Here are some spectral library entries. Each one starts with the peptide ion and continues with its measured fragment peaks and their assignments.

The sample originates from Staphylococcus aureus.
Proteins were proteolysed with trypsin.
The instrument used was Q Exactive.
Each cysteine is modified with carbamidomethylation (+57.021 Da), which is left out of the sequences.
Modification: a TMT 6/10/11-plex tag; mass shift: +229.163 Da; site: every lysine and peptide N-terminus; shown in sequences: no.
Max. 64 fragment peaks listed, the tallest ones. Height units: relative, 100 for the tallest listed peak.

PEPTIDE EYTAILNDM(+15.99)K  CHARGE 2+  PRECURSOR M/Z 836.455
(104.053, 3)[imm. M] (110.071, 7) (133.043, 7)
(136.076, 4)[imm. Y] (173.150, 4) (188.159, 4)
(230.170, 55)[intact tag] (244.129, 7) (247.197, 3)
(273.212, 7) (301.207, 4) (301.243, 4)
(331.218, 7)[a1] (359.212, 18)[b1] (367.229, 5)
(376.275, 22)[y1] (415.213, 3) (449.234, 4)
(454.260, 7) (459.313, 25)[y2-CH4SO] (494.280, 4)[a2]
(504.334, 6) (522.273, 8)[b2] (523.309, 5)[y2]
(539.350, 5) (567.344, 17) (574.339, 4)[y3-CH4SO]
(593.331, 5) (623.323, 12)[b3] (638.417, 3)
(664.365, 12) (666.413, 34) (688.382, 8)[y4-CH4SO]
(694.360, 24)[b4] (721.371, 5) (722.373, 13)
(723.376, 41) (751.503, 4) (779.391, 10)
(779.499, 35) (801.466, 13)[y5-CH4SO] (807.444, 21)[b5]
(828.943, 4) (878.566, 19) (889.436, 4)
(890.426, 5) (907.449, 7) (914.551, 6)[y6-CH4SO]
(920.528, 9)[b6] (949.602, 8) (978.481, 6)
(985.587, 6)[y7-CH4SO] (1034.570, 4)[b7] (1078.645, 4)
(1079.532, 4) (1086.636, 6)[y8-CH4SO] (1149.598, 15)[b8]
(1156.559, 6) (1249.698, 6)[y9-CH4SO] (1257.610, 4)
(1449.779, 6) (1589.890, 4) (1607.902, 100)
(1653.800, 23)
Match confidence: secure, 99%

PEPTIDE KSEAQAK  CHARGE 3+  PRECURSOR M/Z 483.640
(102.092, 5) (110.071, 12) (136.076, 7)
(155.126, 5) (173.149, 10) (175.119, 9)
(175.156, 5) (186.153, 4) (188.159, 8)
(218.150, 4) (230.170, 100)[intact tag] (232.140, 17)
(247.197, 5) (248.181, 13) (313.243, 4)
(367.230, 4) (376.275, 44)[y1] (382.233, 4)
(386.260, 9) (429.303, 4)[y2-H2O] (439.323, 4)
(447.312, 40)[y2] (451.787, 4) (455.317, 7)
(491.302, 7) (542.314, 5) (558.344, 8)[y3-NH3]
(559.432, 17)[a1] (575.371, 19)[y3] (587.427, 17)[b1]
(603.347, 5) (605.346, 4) (636.885, 5)
(645.386, 7) (646.464, 11)[a2] (674.459, 11)[b2]
(716.402, 7) (775.448, 8)[y5] (775.507, 36)[a3]
(803.502, 64)[b3] (810.463, 4) (844.472, 4)[y6-H2O]
(846.544, 19)[a4] (862.481, 27)[y6] (874.539, 24)[b4]
(891.565, 8) (916.510, 4) (947.532, 13)
(965.606, 57) (974.602, 25)[a5] (1002.597, 48)[b5]
(1045.642, 4)[a6] (1073.635, 19)[b6] (1091.644, 18)
(1115.627, 4) (1132.651, 22) (1134.650, 32)
(1138.671, 19) (1140.664, 19) (1219.740, 25)
(1261.755, 5) (1273.755, 18) (1290.776, 100)
(1430.891, 12)
Match confidence: secure, 99%

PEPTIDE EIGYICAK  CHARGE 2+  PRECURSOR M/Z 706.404
(100.100, 2) (133.043, 2)[imm. C(cam)] (136.075, 6)[imm. Y]
(155.125, 2) (173.149, 6) (175.156, 4)
(186.153, 5) (188.159, 7) (229.166, 2)
(230.170, 92)[intact tag] (248.180, 3) (313.243, 2)
(331.217, 34)[a1] (334.175, 5)[int(IGY)] (358.209, 2)
(359.212, 100)[b1] (376.275, 37)[y1] (378.180, 1)
(408.752, 2) (419.264, 1) (444.301, 20)[a2]
(447.312, 30)[y2] (449.217, 2) (452.226, 2)
(472.296, 34)[b2] (489.358, 2) (501.322, 2)[a3]
(516.335, 2) (529.317, 38)[b3] (607.342, 69)[y3]
(664.385, 28)[a4] (683.400, 2) (691.383, 1)
(692.380, 66)[b4] (699.496, 2) (720.425, 36)[y4]
(777.468, 8)[a5] (782.383, 2) (805.463, 36)[b5]
(814.376, 2) (824.433, 1) (874.485, 6)
(883.489, 16)[y5] (895.469, 2) (937.500, 7)[a6]
(940.510, 54)[y6] (943.428, 2) (945.523, 2)
(965.494, 21)[b6] (1008.535, 2)[a7] (1036.531, 11)[b7]
(1053.594, 40)[y7] (1054.546, 6) (1097.548, 1)
(1103.563, 1) (1164.627, 3) (1182.637, 17)
(1224.643, 1) (1235.664, 1) (1236.654, 4)
(1239.664, 4) (1253.674, 34) (1320.789, 4)
(1393.789, 7)
Match confidence: secure, 99%

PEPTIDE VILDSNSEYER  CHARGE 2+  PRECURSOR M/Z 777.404
(101.071, 3) (102.055, 7)[imm. E] (110.072, 14)
(112.087, 8)[imm. R-NH3] (116.071, 6) (120.081, 4)
(136.076, 32)[imm. Y] (158.093, 8)[y1-NH3] (173.150, 6)
(175.119, 59)[y1] (175.156, 4) (186.153, 4)
(188.160, 6) (202.082, 4)[int(SN)] (230.170, 100)[intact tag]
(248.181, 11) (265.118, 4)[int(EY-CO)] (269.125, 6)
(279.134, 4) (287.135, 6)[y2-NH3] (293.114, 5)[int(EY)]
(301.244, 37)[a1] (304.162, 4)[y2] (329.239, 61)[b1]
(359.213, 3) (376.276, 8) (414.327, 5)[a2]
(442.323, 27)[b2] (450.198, 8)[y3-NH3] (467.225, 19)[y3]
(513.361, 4) (555.407, 13)[b3] (573.812, 5)
(605.679, 3) (606.012, 20) (657.045, 7)
(657.379, 4) (657.714, 4) (670.435, 34)[b4]
(683.299, 3)[y5] (757.467, 6)[b5] (767.414, 4)
(787.415, 7) (801.459, 3) (871.508, 7)[b6]
(884.375, 46)[y7] (940.530, 6)[b7-H2O] (958.540, 6)[b7]
(999.401, 10)[y8] (1000.522, 4) (1007.574, 3)
(1017.672, 20) (1087.585, 12)[b8] (1112.487, 11)[y9]
(1149.660, 3) (1177.656, 7) (1225.570, 15)[y10]
(1226.573, 42) (1251.645, 5) (1325.638, 13)
(1379.655, 8) (1395.672, 4) (1396.677, 32)
(1536.789, 10)
Match confidence: secure, 99%